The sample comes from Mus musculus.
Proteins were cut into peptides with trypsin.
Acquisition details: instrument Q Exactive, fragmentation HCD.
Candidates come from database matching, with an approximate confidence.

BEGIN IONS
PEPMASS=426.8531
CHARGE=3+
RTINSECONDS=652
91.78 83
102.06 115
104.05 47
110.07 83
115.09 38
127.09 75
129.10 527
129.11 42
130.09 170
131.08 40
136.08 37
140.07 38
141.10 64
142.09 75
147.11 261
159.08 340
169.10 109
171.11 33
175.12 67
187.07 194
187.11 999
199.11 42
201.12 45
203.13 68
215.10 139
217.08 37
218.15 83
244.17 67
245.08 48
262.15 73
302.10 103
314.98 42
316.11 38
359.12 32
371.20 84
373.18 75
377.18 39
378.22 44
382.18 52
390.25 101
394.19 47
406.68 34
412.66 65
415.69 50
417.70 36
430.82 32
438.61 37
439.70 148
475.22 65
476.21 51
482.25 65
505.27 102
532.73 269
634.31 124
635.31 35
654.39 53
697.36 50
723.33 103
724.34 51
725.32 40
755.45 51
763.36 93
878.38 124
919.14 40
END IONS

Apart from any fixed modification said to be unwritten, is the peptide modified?
No modification to report.

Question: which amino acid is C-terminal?
Residue: lysine (K).

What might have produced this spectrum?
DVDADEEDSRK, 0.99

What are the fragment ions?
102.06,imm. E
129.10,y1-H2O+
130.09,y1-NH3+
147.11,y1+
159.08,internal DA-CO
187.07,internal DA
187.11,a2+
215.10,b2+
217.08,internal DE-CO
245.08,internal DE
302.10,internal DAD
373.18,y6-H2O++
382.18,y6++
390.25,y3+
439.70,y7++
475.22,y8++
505.27,y4+
532.73,y9++
634.31,y5+
763.36,y6+
878.38,y7+

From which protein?
Eukaryotic translation initiation factor 2 subunit 2 (Eif2s2, Q99L45), residues 53 to 63.

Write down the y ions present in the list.
y1, y3, y4, y5, y6, y7, y8 and y9.

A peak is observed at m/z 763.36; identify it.
The signal at m/z 763.36 is annotated y6+: the last 6 residues (EEDSRK), charge 1+.